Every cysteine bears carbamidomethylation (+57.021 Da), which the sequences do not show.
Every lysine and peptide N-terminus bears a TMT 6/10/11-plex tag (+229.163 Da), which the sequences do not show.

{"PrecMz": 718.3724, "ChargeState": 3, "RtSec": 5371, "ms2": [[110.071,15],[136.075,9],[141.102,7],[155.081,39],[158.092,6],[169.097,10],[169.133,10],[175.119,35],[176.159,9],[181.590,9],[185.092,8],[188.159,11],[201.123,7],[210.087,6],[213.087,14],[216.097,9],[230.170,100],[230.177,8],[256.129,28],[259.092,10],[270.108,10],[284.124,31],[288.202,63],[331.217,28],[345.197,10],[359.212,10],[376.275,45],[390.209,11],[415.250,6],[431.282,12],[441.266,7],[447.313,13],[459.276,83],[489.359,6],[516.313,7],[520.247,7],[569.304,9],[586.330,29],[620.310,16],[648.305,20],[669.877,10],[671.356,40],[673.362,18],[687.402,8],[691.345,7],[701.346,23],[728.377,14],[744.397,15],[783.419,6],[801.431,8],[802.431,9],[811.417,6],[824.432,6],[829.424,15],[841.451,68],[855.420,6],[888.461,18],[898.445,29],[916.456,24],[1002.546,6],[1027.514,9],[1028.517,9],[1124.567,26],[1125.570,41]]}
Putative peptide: TQPDGTSIPGEPASPVSQR
Probability correct: 0.99
Mods: only the fixed ones
Share of listed intensity explained: 66%
Backbone bonds with an ion: 14 of 18
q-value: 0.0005
From protein: Nuclear mitotic apparatus protein 1 (NUMA1, A0A0B8RSH5)
Organism: Sus scrofa
Precursor neutral mass: 2152.095 Da
Order not shown by the fragments: P3-D4, G10-E11, P15-V16, S17-Q18
Ions assigned: 230.170 = intact tag, 459.276 = b2, 841.451 = y8, 671.356 = b4, 155.081 = internal-PG, 175.119 = y1, 284.124 = internal-PGE, 586.330 = y5, 898.445 = b7-H2O, 256.129 = internal-PAS, 331.217 = b1, 1124.567 = y11, 916.456 = b7, 673.362 = y6, 888.461 = a7, 744.397 = y7, 829.424 = b6, 213.087 = internal-PD, 728.377 = b5, 431.282 = a2, 390.209 = y3, 169.097 = internal-PA, 270.108 = internal-PDG, 216.097 = internal-SQ, 1028.517 = y10 isotope, 1027.514 = y10, 569.304 = y5-NH3, 801.431 = a6, 185.092 = internal-SP, 141.102 = internal-PA-CO, 201.123 = internal-SI, 441.266 = b2-H2O, 811.417 = b6-H2O, 158.092 = y1-NH3, 824.432 = y8-NH3

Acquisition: Organism(s): Sus scrofa domesticus. The sample: material: lung tissue; tmt mix: control and hydrogen sulfide inhalation lung samples; fraction: fraction 4. The digesting enzyme was trypsin. Instrument: Orbitrap Fusion Lumos; fragmentation: HCD.